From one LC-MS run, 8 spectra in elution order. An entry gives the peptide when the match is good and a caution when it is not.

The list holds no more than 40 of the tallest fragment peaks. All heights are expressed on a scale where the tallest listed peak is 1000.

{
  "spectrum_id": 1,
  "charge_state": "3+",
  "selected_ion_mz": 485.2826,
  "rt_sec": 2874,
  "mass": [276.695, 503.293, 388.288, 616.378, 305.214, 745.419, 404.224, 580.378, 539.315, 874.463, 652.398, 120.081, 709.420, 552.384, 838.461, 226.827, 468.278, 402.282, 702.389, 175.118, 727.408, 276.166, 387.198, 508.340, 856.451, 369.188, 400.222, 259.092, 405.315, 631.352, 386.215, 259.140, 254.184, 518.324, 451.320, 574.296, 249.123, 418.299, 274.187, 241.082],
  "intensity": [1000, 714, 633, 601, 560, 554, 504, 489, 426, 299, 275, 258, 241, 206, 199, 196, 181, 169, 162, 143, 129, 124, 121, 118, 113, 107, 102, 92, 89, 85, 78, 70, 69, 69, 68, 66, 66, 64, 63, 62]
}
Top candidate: K(+304.21)FEELVQTR (prob. 0.99)
Mods: a TMTpro tag on K1
Formula: C59[13C]7H109N15[15N]2O19
Theoretical neutral mass: 1452.8261 Da
Neutral mass: 1452.826 Da
Annotated peaks:
immonium F 120.08
y1 175.12
internal EE-18 241.08
internal EE 259.09
y2-17 259.14
y2 276.17
whole tag 305.21
y3-18 386.22
y3-17 387.20
y3 404.22
a1 405.32
y4 503.29
a2 552.38
b2 580.38
y5 616.38
b8-18(2+) 631.35
b3 709.42
y6-18 727.41
y6 745.42
b4 838.46
y7-18 856.45
y7 874.46

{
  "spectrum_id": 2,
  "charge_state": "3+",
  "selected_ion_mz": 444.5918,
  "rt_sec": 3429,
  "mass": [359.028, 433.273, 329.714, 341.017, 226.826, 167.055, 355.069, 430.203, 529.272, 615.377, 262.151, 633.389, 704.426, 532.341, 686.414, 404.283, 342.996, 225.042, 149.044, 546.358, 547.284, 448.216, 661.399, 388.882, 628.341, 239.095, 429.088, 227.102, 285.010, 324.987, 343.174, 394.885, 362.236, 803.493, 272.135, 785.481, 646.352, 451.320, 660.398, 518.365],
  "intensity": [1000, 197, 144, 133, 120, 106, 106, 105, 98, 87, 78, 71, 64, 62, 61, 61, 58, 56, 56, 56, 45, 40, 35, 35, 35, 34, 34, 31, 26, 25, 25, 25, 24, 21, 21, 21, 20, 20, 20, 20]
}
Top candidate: (+304.21)-GALSAVVAD(-18.01)SR (prob. 0.75); else anything else (prob. 0.25)
Neutral mass: 1330.754 Da
Annotated peaks:
y2 262.15
b1 362.24
y4 430.20
b2 433.27
a3 518.37
y5 529.27
b3 546.36
b4-18 615.38
y6 628.34
b4 633.39
b5-18 686.41
b5 704.43
b6-18 785.48
b6 803.49

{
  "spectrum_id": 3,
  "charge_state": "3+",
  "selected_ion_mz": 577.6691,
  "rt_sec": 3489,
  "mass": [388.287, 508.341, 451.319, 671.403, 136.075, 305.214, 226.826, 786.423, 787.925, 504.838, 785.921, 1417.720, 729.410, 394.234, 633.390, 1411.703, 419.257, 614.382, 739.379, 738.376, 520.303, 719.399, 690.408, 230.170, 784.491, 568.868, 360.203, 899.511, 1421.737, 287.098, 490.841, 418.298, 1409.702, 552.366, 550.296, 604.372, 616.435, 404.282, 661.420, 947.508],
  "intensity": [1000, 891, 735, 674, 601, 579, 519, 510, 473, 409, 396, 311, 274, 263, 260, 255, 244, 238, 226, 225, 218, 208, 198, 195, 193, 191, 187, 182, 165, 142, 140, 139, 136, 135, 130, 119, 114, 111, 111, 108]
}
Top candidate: DGNK(+304.21)LDLYGK(+304.21) (prob. 0.99)
Mods: a TMTpro tag on K4 and a TMTpro tag on K10
Formula: C65[13C]14H129N15[15N]4O23
Theoretical neutral mass: 1729.9860 Da
Neutral mass: 1729.985 Da
Annotated peaks:
immonium Y 136.08
b3 287.10
whole tag 305.21
b4(2+) 360.20
y1 451.32
y2 508.34
internal GNK(+304.21) 604.37
internal K(+304.21)LD 661.42
y3 671.40
b4 719.40
y4 784.49
y5 899.51
b6 947.51

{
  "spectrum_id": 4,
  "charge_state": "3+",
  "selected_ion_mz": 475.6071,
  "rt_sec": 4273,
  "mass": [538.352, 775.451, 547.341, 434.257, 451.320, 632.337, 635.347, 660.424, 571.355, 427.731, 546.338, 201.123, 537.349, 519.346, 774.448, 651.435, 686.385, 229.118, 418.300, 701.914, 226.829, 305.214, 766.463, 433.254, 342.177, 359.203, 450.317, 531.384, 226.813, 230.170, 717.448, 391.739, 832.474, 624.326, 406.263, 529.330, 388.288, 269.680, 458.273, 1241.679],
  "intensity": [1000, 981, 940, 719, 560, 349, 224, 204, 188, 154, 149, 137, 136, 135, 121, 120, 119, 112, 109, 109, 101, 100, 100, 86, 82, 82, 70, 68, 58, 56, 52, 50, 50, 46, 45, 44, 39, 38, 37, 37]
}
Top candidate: (+304.21)-LLADDIVPSR + a sodium ion in place of a proton (+21.982 Da) (site open) (prob. 0.40); else anything else (prob. 0.60)
Neutral mass: 1423.799 Da
Annotated peaks:
whole tag 305.21
y3-17 342.18
y3 359.20
b1 418.30
y4 458.27
b2 531.38
y5 571.36
b4 717.45

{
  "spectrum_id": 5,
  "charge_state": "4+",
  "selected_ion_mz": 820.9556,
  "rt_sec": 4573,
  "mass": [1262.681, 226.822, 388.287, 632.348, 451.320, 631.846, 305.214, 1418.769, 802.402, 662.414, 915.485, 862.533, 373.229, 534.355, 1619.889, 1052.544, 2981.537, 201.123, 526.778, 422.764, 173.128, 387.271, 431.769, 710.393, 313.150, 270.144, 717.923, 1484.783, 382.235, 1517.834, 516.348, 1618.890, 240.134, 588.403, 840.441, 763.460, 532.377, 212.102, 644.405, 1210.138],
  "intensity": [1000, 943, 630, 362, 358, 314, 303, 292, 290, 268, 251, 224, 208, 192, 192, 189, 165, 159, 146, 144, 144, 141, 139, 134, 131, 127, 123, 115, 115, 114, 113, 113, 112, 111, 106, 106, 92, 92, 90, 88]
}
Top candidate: VTGATK(+304.21)PATMETGLTVGVPLHINEGDVLR (prob. 0.90)
Mods: a TMTpro tag on K6
Formula: C137[13C]7H243N37[15N]2O45S
Theoretical neutral mass: 3279.7822 Da
Neutral mass: 3279.793 Da
Annotated peaks:
a2 173.13
b2 201.12
b3-18 240.13
internal PAT 270.14
whole tag 305.21
y3 387.27
b6-18(2+) 422.76
b6(2+) 431.77
internal TK(+304.21)-18 516.35
y9(2+) 526.78
internal TK(+304.21) 534.36
y11(2+) 631.85
y11(2+) iso1 632.35
internal GATK(+304.21) 662.41
y7 802.40
b6 862.53
y8 915.49
y9 1052.54
y23(2+) 1210.14
y11 1262.68
y13 1418.77
y14 1517.83
y15 1618.89
y15 iso1 1619.89

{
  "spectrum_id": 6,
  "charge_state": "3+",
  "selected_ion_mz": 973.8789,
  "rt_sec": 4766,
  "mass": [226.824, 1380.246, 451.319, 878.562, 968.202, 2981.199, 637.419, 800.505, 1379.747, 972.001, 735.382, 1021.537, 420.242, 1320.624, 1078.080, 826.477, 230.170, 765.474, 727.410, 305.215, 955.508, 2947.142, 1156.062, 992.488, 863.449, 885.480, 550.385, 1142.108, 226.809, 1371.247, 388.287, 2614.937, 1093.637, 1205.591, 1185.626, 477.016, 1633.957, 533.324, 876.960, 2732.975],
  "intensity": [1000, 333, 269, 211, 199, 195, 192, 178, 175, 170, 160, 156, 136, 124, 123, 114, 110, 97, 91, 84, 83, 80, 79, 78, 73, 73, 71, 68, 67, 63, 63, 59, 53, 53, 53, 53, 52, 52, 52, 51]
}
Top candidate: (+304.21)-DISDQENVDK(+304.21)W(+3.99)VLQSVK(+304.21) (prob. 0.90)
Mods: a TMTpro tag on the N-terminus, a TMTpro tag on K10, oxidation to kynurenine on W11 and a TMTpro tag on K17
Formula: C110[13C]21H214N26[15N]6O41
Theoretical neutral mass: 2918.6171 Da
Neutral mass: 2918.615 Da
Annotated peaks:
whole tag 305.22
b1 420.24
y1 451.32
b2 533.32
y2 550.39
y3 637.42
b4 735.38
y4 765.47
y8(2+) 800.51
b5 863.45
b10(2+) 876.96
y5 878.56
prec-17(3+) 968.20
b11(2+) 972.00
b6 992.49
b12(2+) 1021.54
b13(2+) 1078.08
b14(2+) 1142.11
b15(2+) 1185.63
b8 1205.59
b9 1320.62

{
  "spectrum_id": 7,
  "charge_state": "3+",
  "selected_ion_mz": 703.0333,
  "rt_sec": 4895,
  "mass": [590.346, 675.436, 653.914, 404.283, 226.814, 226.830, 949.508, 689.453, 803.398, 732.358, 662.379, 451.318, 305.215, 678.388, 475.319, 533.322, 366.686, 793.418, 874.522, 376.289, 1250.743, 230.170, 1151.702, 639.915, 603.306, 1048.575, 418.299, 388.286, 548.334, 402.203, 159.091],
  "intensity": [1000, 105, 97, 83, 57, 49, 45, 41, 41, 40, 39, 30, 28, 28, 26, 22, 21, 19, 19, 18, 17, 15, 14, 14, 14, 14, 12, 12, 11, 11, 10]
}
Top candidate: (+304.21)-D(-18.01)SWGAAGQVGVDYLINR (prob. 0.25); else (+304.21)-DS(-18.01)WGAAGQVGVDYLINR (prob. 0.15); else anything else (prob. 0.60)
Neutral mass: 2106.078 Da
Annotated peaks under the best match:
immonium W 159.09
whole tag 305.22
y5 678.39
b4 732.36
y6 793.42
b5 803.40
y8 949.51
y9 1048.58

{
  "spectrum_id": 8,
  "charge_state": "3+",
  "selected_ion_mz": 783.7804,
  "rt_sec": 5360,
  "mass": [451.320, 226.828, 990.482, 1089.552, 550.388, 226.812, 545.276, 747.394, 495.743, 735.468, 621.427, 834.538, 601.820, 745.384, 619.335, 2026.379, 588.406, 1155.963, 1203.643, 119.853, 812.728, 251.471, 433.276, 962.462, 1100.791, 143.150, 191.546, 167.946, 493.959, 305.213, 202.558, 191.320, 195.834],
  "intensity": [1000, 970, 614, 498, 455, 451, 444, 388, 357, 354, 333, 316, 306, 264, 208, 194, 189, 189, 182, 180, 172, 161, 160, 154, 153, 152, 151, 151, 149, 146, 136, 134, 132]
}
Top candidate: (+304.21)-QAN(+0.98)QGGEVLAEIVNAVK(+304.21) (prob. 0.90)
Mods: a TMTpro tag on the N-terminus, deamidation on N3 and a TMTpro tag on K17
Formula: C90[13C]14H175N23[15N]4O33
Theoretical neutral mass: 2348.3197 Da
Neutral mass: 2348.319 Da
Annotated peaks:
whole tag 305.21
b1 433.28
y1 451.32
y2 550.39
b3 619.34
y3 621.43
y4 735.47
b4 747.39
y5 834.54
b7 990.48
b8 1089.55

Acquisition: The protease here was trypsin. Data acquired on Orbitrap Fusion Lumos.